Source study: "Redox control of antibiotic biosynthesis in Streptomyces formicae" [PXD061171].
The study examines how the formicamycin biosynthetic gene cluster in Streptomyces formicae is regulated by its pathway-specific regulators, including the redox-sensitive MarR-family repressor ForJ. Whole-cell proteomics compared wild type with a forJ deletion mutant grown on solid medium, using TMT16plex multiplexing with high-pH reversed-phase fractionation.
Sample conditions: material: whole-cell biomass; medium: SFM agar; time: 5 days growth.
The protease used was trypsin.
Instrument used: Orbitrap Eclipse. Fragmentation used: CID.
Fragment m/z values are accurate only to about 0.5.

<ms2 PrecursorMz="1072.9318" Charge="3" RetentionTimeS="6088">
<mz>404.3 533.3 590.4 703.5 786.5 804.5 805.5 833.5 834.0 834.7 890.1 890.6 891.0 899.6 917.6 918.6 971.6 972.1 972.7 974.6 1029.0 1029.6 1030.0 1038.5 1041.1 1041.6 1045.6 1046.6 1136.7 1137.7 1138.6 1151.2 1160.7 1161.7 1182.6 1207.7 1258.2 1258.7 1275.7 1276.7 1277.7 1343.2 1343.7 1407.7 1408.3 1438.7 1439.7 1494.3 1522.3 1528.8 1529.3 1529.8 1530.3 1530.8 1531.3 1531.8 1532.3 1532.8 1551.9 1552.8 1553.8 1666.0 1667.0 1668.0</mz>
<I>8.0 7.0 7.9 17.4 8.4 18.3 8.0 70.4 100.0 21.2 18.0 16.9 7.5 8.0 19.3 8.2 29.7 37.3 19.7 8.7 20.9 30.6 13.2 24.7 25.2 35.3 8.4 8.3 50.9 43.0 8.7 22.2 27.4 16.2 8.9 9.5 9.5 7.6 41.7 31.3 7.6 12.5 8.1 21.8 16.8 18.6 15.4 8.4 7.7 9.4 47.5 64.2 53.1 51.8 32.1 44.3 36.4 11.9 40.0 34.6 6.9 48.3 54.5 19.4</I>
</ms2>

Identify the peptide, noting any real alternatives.
[TMTpro]-VEGLTLGADDYLPK[TMTpro]PFAYAELVAR
P(correct): 0.99
Close rivals: n/a

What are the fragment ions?
* 404.3 = b1+
* 533.3 = b2+
* 590.4 = b3+
* 703.5 = b4+
* 786.5 = b5-H2O+
* 804.5 = b5+
* 805.5 = b5+ isotope
* 833.5 = y12++
* 890.1 = y13++
* 899.6 = b6-H2O+
* 917.6 = b6+
* 918.6 = b6+ isotope
* 971.6 = y14++
* 974.6 = b7+
* 1029.0 = y15++
* 1041.1 = b14++
* 1045.6 = b8+
* 1136.7 = y10+
* 1137.7 = y10+ isotope
* 1160.7 = b9+
* 1161.7 = b9+ isotope
* 1207.7 = y19++
* 1258.2 = y20++
* 1258.7 = b10-NH3+
* 1275.7 = b10+
* 1276.7 = b10+ isotope
* 1407.7 = y23++
* 1438.7 = b11+
* 1439.7 = b11+ isotope
* 1522.3 = b23++
* 1551.9 = b12+
* 1552.8 = b12+ isotope
* 1666.0 = y12+
* 1667.0 = y12+ isotope

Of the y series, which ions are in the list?
y10, y12, y13, y14, y15, y19, y20 and y23.

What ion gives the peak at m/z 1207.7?
At m/z 1207.7 the ion is y19++, which denotes the last 19 residues (LGADDYLPKPFAYAELVAR), charge 2+.